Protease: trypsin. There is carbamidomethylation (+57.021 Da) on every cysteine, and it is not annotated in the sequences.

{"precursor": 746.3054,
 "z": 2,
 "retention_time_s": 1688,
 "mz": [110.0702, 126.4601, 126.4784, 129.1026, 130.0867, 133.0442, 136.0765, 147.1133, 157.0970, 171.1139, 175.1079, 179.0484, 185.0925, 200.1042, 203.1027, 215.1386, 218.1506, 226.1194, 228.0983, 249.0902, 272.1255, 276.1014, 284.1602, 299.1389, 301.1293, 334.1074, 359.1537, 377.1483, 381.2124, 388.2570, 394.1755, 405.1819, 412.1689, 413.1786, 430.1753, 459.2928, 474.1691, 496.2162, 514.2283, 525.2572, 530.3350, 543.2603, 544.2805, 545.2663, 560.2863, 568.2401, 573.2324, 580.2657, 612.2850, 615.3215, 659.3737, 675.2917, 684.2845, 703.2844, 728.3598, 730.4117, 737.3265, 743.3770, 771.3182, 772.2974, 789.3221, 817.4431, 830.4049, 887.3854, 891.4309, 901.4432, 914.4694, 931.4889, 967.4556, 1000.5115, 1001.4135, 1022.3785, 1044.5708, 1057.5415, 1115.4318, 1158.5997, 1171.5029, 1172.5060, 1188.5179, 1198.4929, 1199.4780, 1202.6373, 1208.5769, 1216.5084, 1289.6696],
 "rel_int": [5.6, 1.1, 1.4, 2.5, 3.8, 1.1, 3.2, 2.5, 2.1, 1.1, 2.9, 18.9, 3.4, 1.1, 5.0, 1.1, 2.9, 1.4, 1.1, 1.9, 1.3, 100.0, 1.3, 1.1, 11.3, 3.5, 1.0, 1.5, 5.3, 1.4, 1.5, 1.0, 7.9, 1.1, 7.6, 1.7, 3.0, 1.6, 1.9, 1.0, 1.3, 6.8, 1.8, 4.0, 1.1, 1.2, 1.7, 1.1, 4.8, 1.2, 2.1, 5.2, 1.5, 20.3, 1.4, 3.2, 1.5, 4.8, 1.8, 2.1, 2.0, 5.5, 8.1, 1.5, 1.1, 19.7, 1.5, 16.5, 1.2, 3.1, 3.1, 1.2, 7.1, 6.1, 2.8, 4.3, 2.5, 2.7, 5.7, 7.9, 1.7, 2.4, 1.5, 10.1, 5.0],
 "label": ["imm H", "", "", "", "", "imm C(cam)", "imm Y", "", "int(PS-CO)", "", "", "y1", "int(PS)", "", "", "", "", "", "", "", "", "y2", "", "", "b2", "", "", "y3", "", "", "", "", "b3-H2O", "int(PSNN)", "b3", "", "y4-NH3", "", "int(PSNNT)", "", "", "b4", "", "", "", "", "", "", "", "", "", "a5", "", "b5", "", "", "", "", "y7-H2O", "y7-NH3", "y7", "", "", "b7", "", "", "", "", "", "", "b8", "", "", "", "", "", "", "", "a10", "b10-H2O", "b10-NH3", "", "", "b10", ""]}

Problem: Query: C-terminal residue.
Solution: Cysteine (C)

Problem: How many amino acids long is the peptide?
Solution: 12 amino acid residues.

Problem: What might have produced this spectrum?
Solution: HYELCPSNNTPC (prob. 99%)

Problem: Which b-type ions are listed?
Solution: b2, b3, b4, b5, b7, b8 and b10.